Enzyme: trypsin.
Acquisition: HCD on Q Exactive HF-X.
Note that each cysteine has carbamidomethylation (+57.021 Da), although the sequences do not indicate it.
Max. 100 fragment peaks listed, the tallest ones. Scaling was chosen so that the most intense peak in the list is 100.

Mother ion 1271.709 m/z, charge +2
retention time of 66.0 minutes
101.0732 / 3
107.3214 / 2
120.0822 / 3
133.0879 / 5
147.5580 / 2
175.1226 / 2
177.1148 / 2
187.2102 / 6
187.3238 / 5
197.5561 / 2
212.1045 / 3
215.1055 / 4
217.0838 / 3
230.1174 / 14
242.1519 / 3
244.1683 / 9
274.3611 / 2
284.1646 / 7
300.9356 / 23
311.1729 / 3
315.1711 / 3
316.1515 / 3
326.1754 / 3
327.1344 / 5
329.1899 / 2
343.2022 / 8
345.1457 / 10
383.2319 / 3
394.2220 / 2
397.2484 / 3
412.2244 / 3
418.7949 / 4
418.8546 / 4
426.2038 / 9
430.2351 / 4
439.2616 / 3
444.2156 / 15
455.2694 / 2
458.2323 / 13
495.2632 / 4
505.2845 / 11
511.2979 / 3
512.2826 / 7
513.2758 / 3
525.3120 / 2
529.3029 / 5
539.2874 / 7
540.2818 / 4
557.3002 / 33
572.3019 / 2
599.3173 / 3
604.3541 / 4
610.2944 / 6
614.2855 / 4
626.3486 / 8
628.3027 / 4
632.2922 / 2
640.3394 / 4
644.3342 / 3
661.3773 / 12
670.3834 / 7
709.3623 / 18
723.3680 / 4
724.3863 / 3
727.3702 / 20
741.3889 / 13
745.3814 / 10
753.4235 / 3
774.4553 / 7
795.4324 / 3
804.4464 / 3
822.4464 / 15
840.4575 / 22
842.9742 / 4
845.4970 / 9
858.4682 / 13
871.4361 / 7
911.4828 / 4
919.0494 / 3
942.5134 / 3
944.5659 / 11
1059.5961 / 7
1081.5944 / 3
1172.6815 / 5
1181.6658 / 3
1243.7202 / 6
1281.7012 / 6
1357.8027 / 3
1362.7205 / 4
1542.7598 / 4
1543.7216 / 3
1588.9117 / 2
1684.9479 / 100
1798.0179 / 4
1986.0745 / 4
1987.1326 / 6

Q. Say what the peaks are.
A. y2 at 244.1683 | y5 at 505.2845 | y6 at 604.3541 | y7 at 661.3773 | y8 at 774.4553 | y9 at 845.4970 | y10 at 944.5659 | y11 at 1059.5961 | y12 at 1172.6815 | y13 at 1243.7202 | y18 at 1684.9479 | y18^2+ at 842.9742 | y19 at 1798.0179 | b2 at 215.1055 | b3 at 316.1515 | b4 at 444.2156 | b5 at 557.3002 | b6 at 644.3342 | b7 at 745.3814 | b8 at 858.4682 | y14-NH3^2+ at 670.3834 | b4-H2O at 426.2038 | b5-H2O at 539.2874 | b7-H2O at 727.3702 | b8-H2O at 840.4575 | a5 at 529.3029 | int. TQ-H2O at 212.1045 | int. DT at 217.0838 | int. TQ at 230.1174 | int. QI at 242.1519 | int. DTQ-H2O at 327.1344 | int. TQI at 343.2022 | int. DTQ at 345.1457 | int. TQIS at 430.2351 | int. DTQI at 458.2323 | int. PSGSLA at 513.2758 | imm(Q) at 101.0732 | imm(F) at 120.0822

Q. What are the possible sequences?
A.
1. VDTQISTIPSGSLALDVALGVGGFPK (confidence 0.99)

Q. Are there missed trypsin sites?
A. The peptide contains none.